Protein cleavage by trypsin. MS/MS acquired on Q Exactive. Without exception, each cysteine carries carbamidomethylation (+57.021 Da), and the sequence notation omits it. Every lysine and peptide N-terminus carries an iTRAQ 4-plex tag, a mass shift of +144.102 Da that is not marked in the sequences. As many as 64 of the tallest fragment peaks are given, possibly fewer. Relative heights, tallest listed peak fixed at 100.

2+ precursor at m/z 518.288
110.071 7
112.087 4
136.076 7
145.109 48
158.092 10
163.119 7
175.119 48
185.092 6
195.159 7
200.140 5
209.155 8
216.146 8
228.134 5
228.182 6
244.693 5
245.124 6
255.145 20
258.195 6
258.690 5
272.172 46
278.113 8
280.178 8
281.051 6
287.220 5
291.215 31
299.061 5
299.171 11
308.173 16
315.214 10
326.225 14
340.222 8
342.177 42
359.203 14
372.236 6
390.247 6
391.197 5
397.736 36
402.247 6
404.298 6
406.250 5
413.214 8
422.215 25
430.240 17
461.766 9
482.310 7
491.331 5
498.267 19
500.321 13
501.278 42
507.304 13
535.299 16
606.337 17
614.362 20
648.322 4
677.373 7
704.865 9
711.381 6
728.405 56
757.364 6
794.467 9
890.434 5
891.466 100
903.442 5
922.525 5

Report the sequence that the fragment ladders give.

Charge 2+ and m/z 518.288 put the neutral mass of the precursor at 1034.561 Da.

y ions: C-terminus first, starting mass water plus a proton (19.018):
y1 175.119: +156.101 = R
y3 359.203: +184.084 = a gap, perhaps P + S
y4 430.240: +71.037 = A
y5 501.278: +71.038 = A
y6 614.362: +113.084 = L/I
y7 728.405: +114.043 = N
Delta (MH+ - last y): 307.16 = Y with the terminal +144.10

Beginning at a proton (1.007), read the b ions from the N-terminus:
b1 308.173: +307.166 = Y with the terminal +144.10
b2 422.215: +114.042 = N
b3 535.299: +113.084 = L/I
b4 606.337: +71.038 = A
b5 677.373: +71.036 = A
What is left from the last b ion to MH+ less water: 340.19 = a gap of unknown composition

From these steps alone: YNLAA[gap 184.084]R. L stands for leucine or isoleucine, which have the same mass.

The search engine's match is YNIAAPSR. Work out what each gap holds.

184.084 = PS (calculated 184.085)
The whole peptide comes to 1034.563 Da, against 1034.561 measured.

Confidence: 0.99
Ion assignments: {"112.087": "imm R-NH3", "136.076": "imm Y", "145.109": "cleaved tag", "158.092": "y1-NH3", "175.119": "y1", "185.092": "int(PS)", "200.140": "int(NI-CO)", "228.134": "int(NI)", "245.124": "y2-NH3", "280.178": "a1", "299.171": "y6-NH3²⁺", "308.173": "b1", "342.177": "y3-NH3", "359.203": "y3", "413.214": "y4-NH3", "422.215": "b2", "430.240": "y4", "501.278": "y5", "507.304": "a3", "535.299": "b3", "606.337": "b4", "614.362": "y6", "677.373": "b5", "711.381": "y7-NH3", "728.405": "y7"}